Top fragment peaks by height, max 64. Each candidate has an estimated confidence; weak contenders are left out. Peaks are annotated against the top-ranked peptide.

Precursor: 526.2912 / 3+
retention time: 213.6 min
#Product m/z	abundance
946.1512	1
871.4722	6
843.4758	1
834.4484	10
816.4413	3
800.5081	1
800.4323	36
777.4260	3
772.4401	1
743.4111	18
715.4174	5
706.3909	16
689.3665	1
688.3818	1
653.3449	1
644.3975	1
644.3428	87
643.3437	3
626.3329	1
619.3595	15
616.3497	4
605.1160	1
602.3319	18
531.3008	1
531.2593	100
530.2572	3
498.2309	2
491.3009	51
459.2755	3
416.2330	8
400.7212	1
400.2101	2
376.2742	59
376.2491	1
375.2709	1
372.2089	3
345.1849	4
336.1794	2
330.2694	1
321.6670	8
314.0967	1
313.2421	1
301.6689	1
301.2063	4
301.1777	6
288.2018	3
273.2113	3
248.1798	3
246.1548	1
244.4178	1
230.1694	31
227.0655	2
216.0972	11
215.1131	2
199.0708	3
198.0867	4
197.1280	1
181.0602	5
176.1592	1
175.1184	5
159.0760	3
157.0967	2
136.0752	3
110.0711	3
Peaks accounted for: 376.2742 y1 +K(+229.16), 491.3009 y2 +D, 246.1548 y2(2+), 619.3595 y3 +Q, 706.3909 y4 +S, 777.4260 y5 +A, 834.4484 y6 +G, 301.2063 b1 +(+229.16)-A, 416.2330 b2 +D, 531.2593 b3 +D, 644.3428 b4 +L, 743.4111 b5 +V, 800.4323 b6 +G, 871.4722 b7 +A, 602.3319 y3-NH3, 301.1777 y3-H2O(2+), 301.6689 y3-NH3(2+), 688.3818 y4-H2O, 689.3665 y4-NH3, 345.1849 y4-NH3(2+), 816.4413 y6-H2O, 626.3329 b4-H2O, 273.2113 a1, 616.3497 a4, 715.4174 a5, 772.4401 a6, 843.4758 a7, 157.0967 internal VG, 159.0760 internal AS, 198.0867 internal SQ-H2O, 216.0972 internal SQ, 230.1694 tag ion
Call: (+229.16)-ADDLVGASQDK(+229.16) [0.99]
Modifications: a TMT 6/10/11-plex tag on the N-terminus and a TMT 6/10/11-plex tag on K11; Elemental formula: C61[13C]8H115N15[15N]2O24; Precursor error: +0.5 ppm; Protein match: Thioredoxin H-type (TRXH, P80028); Organism: Chlamydomonas reinhardtii; Precursor neutral mass: 1575.852 Da

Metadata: Origin (species): Chlamydomonas reinhardtii. Conditions of this sample: method: TMT 6-plex, Q Exactive Plus. Protein cleavage by trypsin. These are HCD spectra.